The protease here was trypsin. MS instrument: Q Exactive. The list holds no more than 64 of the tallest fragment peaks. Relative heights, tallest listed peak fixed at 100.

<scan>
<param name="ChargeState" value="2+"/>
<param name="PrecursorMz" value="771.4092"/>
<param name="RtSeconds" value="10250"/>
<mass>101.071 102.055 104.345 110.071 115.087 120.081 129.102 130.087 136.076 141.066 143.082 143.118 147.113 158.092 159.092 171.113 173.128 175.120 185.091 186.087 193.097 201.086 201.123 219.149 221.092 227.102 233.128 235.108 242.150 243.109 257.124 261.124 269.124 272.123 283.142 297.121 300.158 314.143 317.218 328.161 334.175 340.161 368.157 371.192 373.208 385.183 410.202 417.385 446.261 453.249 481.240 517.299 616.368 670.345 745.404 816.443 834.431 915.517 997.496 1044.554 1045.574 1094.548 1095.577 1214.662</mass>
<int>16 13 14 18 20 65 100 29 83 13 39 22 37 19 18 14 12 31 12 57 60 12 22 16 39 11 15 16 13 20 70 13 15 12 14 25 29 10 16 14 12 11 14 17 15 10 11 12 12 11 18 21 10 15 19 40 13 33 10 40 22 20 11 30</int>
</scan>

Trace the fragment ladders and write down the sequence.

From precursor m/z 771.4092 and charge 2+, the neutral mass comes to 1540.804 Da.

y ladder as read from the C-terminus, with water plus a proton (19.018) as the base:
y1 147.113: +128.095 = K
y3 317.218: +170.105 = perhaps A + V, or G + L/I (order unknown)
y4 446.261: +129.043 = E
y5 517.299: +71.038 = A
y6 616.368: +99.069 = V
y7 745.404: +129.036 = E
y8 816.443: +71.039 = A
y9 915.517: +99.074 = V
y10 1044.554: +129.037 = E
y12 1214.662: +170.108 = perhaps A + V, or G + L/I (order unknown)
Last y -> MH+ (whole peptide): 327.15 = an open gap

For the b series, read from the N-terminus and start from a proton (1.007):
b2 143.082: +142.075 = maybe A + A
b3 257.124: +114.042 = N
b4 328.161: +71.037 = A
b5 385.183: +57.022 = G

b 385.183 plus y 1044.554 differs from the neutral mass plus two protons by 113.08 = L/I

So far the sequence reads <142.075>NAGLEVAEVAE<170.105>K, with masses in place of the unread parts. L stands for leucine or isoleucine, which have the same mass.

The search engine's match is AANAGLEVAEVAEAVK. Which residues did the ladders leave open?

142.075 = AA (calculated 142.074)
170.105 = AV (calculated 170.106)
The peptide's calculated mass is 1540.810 Da.

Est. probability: 99%
What each peak is: 102.06 [E immonium], 115.09 [a(2)], 129.10 [y(1)-H2O], 130.09 [y(1)-NH3], 143.08 [b(2)], 147.11 [y(1)], 242.15 [internal AGL], 243.11 [internal NAG], 257.12 [b(3)], 272.12 [internal AEA], 300.16 [internal GLE], 314.14 [internal ANAG], 317.22 [y(3)], 328.16 [b(4)], 368.16 [b(5)-NH3], 371.19 [internal AGLE], 385.18 [b(5)], 446.26 [y(4)], 481.24 [b(6)-NH3], 517.30 [y(5)], 616.37 [y(6)], 745.40 [y(7)], 816.44 [y(8)], 915.52 [y(9)], 1044.55 [y(10)], 1214.66 [y(12)]